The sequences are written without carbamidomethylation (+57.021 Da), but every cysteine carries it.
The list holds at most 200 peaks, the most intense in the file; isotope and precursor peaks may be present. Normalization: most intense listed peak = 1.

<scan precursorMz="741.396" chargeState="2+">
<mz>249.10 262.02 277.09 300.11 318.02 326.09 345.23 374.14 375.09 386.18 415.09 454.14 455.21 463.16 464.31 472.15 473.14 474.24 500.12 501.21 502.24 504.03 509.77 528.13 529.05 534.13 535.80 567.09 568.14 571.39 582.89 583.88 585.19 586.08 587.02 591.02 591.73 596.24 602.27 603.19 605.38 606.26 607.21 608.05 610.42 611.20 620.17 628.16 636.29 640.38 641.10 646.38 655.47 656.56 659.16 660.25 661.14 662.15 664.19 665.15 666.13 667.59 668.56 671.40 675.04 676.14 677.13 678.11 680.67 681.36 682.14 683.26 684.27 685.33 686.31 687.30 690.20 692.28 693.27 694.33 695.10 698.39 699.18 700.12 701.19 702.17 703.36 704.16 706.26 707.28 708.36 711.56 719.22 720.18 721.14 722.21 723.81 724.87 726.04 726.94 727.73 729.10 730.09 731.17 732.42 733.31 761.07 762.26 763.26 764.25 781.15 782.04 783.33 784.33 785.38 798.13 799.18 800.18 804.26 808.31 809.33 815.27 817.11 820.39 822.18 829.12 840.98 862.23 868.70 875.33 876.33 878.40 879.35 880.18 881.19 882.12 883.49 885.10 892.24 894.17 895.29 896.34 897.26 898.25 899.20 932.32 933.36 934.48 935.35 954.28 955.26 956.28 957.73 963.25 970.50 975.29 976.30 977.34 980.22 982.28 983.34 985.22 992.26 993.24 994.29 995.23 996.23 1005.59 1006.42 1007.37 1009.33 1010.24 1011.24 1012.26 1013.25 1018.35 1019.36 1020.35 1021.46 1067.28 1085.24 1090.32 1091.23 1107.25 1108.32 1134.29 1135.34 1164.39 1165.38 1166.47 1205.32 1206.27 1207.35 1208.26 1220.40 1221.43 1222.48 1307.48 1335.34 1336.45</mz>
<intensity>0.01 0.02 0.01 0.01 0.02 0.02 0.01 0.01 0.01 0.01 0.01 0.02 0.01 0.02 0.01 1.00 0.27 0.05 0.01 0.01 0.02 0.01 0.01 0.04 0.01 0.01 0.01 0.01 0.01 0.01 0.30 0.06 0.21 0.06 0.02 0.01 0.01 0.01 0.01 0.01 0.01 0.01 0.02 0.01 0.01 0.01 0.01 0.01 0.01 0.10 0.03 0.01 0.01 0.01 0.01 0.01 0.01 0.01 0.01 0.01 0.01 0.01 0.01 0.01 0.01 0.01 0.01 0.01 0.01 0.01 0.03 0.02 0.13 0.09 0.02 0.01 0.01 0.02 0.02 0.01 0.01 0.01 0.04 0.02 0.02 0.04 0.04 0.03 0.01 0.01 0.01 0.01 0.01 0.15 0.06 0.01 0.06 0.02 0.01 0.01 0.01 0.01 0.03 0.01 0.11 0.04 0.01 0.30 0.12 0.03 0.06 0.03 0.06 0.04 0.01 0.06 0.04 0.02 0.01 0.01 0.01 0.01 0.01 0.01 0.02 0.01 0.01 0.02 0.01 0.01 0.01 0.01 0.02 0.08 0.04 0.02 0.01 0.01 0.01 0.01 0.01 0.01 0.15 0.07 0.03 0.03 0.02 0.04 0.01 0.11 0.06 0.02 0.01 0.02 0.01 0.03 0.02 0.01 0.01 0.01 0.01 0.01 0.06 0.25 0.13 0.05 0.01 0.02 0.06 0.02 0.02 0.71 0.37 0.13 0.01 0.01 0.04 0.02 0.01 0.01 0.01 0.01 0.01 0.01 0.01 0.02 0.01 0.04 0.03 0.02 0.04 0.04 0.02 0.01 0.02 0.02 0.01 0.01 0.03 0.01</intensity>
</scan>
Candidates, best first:
* SDDPLGNVVIPLDK [99%]
PTMs: none
Formula: C65H108N16O23
Backbone bonds with an ion: 8 of 13
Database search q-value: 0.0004
Stretches of unproven order: S1-D2, P4-L5, G6-N7, V9-I10, P11-L12
Marked peaks:
mz,ion
454.14,y4-18
472.15,y4
473.14,y4 M+1
528.13,b5
529.05,b5 M+1
582.89,y11^2+
585.19,y5 or b6
640.38,y12^2+
682.14,b7-17
684.27,y6
699.18,b7
700.12,b7 M+1
732.42,parent-18^2+
781.15,b8-17
782.04,b8-17 M+1
783.33,y7
798.13,b8
799.18,b8 M+1
880.18,b9-17
881.19,b9-17 M+1
897.26,b9 or y8
954.28,y9
955.26,y9 M+1
992.26,b10-18
993.24,b10-17
994.29,b10-17 M+1
1010.24,b10
1011.24,b10 M+1
1220.40,b12
1335.34,b13
1336.45,b13 M+1

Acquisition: Organism: Ceratopteris richardii. Sample details: run type: fraction series; material: frond extract; extract: native extract, size exclusion chromatography. Digestion protease: trypsin. Data acquired on Orbitrap Fusion. Fragments were measured at unit resolution, so match them within 0.5 m/z.